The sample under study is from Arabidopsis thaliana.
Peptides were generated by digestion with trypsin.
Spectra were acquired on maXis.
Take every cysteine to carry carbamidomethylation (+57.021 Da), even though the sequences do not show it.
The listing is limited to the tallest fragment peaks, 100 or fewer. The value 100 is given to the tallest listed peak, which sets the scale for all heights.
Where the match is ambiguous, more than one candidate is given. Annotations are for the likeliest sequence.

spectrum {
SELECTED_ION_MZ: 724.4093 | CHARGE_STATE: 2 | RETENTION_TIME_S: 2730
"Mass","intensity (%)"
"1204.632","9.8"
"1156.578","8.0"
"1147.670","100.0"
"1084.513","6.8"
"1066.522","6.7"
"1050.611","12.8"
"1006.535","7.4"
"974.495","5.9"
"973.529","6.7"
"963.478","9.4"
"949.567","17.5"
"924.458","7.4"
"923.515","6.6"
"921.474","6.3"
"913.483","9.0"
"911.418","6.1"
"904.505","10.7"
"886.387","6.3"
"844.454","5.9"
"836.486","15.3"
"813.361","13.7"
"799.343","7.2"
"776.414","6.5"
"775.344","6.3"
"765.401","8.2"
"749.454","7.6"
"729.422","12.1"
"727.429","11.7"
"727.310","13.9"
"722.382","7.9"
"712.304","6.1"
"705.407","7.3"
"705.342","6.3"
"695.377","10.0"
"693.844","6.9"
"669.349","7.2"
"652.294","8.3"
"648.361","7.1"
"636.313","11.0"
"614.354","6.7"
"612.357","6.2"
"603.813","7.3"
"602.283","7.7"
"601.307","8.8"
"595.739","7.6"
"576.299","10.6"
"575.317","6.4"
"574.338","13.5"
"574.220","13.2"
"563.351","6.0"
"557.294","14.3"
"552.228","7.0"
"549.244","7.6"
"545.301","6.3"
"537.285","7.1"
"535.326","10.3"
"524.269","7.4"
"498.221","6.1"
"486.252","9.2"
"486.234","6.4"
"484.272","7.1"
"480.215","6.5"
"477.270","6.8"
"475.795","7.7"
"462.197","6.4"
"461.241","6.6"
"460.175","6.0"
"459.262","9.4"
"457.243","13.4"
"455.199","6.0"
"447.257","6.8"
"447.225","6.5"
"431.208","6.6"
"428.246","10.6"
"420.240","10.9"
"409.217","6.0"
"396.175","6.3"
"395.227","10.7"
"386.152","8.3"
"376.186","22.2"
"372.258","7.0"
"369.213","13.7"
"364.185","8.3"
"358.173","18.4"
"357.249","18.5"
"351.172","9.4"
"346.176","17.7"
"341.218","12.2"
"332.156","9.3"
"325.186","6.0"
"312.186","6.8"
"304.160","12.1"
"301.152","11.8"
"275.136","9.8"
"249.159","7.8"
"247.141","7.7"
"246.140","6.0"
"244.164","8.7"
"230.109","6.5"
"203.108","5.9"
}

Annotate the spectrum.
y2: 244.164
b3: 301.152
y3: 372.258
y4: 535.326
y10^2: 574.338
y6: 749.454
y7: 836.486
b9: 913.483
y8: 949.567
y9: 1050.611
y10: 1147.670

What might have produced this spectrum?
TAQPTLSTLYKPK
ID confidence: 99%

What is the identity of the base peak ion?
Peak m/z 1147.670 -> y10: the last 10 residues (PTLSTLYKPK), charge 1+.

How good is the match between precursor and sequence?
Calc. m/z 724.4114, error -2.9 ppm.

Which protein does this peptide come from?
SNW/SKI-interacting protein (SKIP, O80653), residues 489 to 501 (other genes whose proteins hold it: 3).